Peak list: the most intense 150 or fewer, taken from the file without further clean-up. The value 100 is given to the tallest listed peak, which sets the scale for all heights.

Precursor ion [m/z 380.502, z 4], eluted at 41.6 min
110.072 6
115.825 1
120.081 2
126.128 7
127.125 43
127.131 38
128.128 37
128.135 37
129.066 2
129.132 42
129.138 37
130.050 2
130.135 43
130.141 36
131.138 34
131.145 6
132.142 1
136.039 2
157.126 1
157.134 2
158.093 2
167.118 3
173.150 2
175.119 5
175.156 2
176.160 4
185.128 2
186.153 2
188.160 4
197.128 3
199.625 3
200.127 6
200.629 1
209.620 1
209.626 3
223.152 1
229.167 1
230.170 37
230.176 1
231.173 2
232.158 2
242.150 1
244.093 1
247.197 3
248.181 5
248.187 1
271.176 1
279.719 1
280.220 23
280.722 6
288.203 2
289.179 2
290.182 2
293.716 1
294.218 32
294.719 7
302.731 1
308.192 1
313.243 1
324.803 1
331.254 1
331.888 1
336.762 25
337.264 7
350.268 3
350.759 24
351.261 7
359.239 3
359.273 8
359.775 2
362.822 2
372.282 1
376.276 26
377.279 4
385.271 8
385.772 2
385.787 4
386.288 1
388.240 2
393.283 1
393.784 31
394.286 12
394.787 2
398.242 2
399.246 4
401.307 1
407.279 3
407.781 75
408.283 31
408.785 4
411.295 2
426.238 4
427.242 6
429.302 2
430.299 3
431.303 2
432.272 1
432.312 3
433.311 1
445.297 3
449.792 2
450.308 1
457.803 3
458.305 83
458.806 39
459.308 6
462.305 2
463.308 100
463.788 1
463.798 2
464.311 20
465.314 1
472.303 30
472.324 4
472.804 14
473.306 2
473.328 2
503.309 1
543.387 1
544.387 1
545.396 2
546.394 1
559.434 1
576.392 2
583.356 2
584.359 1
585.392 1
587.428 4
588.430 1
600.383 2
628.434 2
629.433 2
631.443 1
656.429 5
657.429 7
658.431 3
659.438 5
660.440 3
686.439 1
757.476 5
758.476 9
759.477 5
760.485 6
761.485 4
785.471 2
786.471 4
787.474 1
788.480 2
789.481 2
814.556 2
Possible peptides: {"(+229.16)-K(+229.16)LNEISK(+229.16)": "95%"}
Mods: a TMT 6/10/11-plex tag on the N-terminus, a TMT 6/10/11-plex tag on K1 and a TMT 6/10/11-plex tag on K7 | Formula: C60[13C]12H126N13[15N]3O18 | Calculated mass: 1517.9750 Da | Intensity explained: 62% | Bond coverage: 6 of 6 | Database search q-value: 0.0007
Identified fragments: 126.128 reporter ion; 127.125 reporter ion; 127.131 reporter ion; 128.128 reporter ion; 128.135 reporter ion; 129.132 reporter ion; 129.138 reporter ion; 130.135 reporter ion; 130.141 reporter ion; 131.138 reporter ion; 131.145 reporter ion; 132.142 reporter ion iso1; 223.152 y2-H2O++; 230.170 cleaved tag; 231.173 cleaved tag iso1; 232.158 y2++; 244.093 NE internal; 294.218 b1++; 294.719 b1++ iso1; 350.759 b2++; 351.261 b2++ iso1; 376.276 y1; 377.279 y1 iso1; 407.781 b3++; 408.283 b3++ iso1; 408.785 b3++ iso2; 445.297 y2-H2O; 463.308 y2; 463.788 b4-NH3++; 464.311 y2 iso1; 465.314 y2 iso2; 472.303 b4++; 472.804 b4++ iso1; 473.306 b4++ iso2; 559.434 a1; 576.392 y3; 587.428 b1; 588.430 b1 iso1; 814.556 b3

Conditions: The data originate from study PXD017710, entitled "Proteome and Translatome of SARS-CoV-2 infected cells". Taxonomy: Homo sapiens. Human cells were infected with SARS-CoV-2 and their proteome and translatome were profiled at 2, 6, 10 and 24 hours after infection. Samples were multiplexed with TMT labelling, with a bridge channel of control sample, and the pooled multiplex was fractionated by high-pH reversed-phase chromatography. Sample conditions: run type: fraction series; material: cells; fraction: 6. Digestion was done with trypsin. The mass spectrometer used was Q Exactive HF, with HCD as the fragmentation method.